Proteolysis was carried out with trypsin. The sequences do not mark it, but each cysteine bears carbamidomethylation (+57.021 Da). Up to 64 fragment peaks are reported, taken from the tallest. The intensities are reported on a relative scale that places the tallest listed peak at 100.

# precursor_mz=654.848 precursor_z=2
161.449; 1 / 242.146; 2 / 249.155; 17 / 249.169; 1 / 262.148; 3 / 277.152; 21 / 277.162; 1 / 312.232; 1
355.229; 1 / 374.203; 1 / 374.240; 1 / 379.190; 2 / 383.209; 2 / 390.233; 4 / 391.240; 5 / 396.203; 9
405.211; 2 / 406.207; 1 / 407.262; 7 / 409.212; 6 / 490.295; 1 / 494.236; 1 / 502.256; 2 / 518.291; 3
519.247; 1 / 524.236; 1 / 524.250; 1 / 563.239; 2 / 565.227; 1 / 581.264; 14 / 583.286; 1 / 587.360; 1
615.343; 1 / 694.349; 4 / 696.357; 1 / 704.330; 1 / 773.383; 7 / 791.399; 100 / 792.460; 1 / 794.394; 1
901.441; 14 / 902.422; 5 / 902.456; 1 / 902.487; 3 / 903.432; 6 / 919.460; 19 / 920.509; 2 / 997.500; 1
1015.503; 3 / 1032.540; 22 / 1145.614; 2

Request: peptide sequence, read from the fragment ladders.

The precursor appears at m/z 654.848 with charge 2+; its neutral mass is 1307.681 Da.

From the C-terminus, the y series, with water plus one proton (19.018) as its origin:
y2 262.148: +243.130 = a gap consistent with D + K, or R + S
y3 409.212: +147.064 = F
y4 524.250: +115.038 = D
y5 581.264: +57.014 = G
y6 694.349: +113.085 = L/I
y7 791.399: +97.050 = P
y8 919.460: +128.061 = Q
y9 1032.540: +113.080 = L/I
y10 1145.614: +113.074 = L/I
Taking the last y ion from MH+ leaves 163.07 = Y

b ions read from the N-terminal end; the starting point is a proton (1.007):
b2 277.152: +276.145 = a gap consistent with L/I + Y
b3 390.233: +113.081 = L/I
b4 518.291: +128.058 = Q
b5 615.343: +97.052 = P

Partial sequence: YLLQPLGDF[243.130]. L stands for leucine or isoleucine, which have the same mass.

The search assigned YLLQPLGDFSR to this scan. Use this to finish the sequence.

- SR: calculated 243.133, observed 243.130
The whole peptide comes to 1307.687 Da, against 1307.681 measured.

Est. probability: 0.99
Ion assignments:
242.146: internal LQ
249.155: a2
262.148: y2
277.152: b2
355.229: internal LLQ
390.233: b3
396.203: y7^2+
409.212: y3
490.295: a4
518.291: b4
524.250: y4
581.264: y5
615.343: b5
694.349: y6
773.383: y7-H2O
791.399: y7
901.441: y8-H2O
902.422: y8-NH3
919.460: y8
1015.503: y9-NH3
1032.540: y9
1145.614: y10